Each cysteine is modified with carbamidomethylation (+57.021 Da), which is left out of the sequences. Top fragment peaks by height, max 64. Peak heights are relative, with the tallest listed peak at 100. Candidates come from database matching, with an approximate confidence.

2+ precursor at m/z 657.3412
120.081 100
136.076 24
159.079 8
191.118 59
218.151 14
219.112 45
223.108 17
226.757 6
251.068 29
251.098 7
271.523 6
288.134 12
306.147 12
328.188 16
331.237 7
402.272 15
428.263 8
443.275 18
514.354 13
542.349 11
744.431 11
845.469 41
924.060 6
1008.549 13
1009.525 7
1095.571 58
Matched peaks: 218.151 [y2]; 331.237 [y3]; 402.272 [y4]; 744.431 [y7]; 845.469 [y8]; 1008.549 [y9]; 1095.571 [y10]; 219.112 [b2]; 306.147 [b3]; 288.134 [b3-H2O]; 191.118 [a2]; 159.079 [internal AS]; 120.081 [immonium F]; 136.076 [immonium Y]
Candidates:
1. FASYTNDIALAK [0.99]
Explained intensity: 74%
Backbone bonds with an ion: 7 of 11
Observed mass: 1312.668 Da

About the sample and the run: The study covers Lathyrus oleraceus and Aspergillus oryzae RIB40. Sample conditions: material: aqueous extract of colonized pea; time: 7 days; medium: whole yellow pea (solid-state fermentation). Enzyme used for proteolysis: trypsin. The peptides were measured on Orbitrap Exploris 480.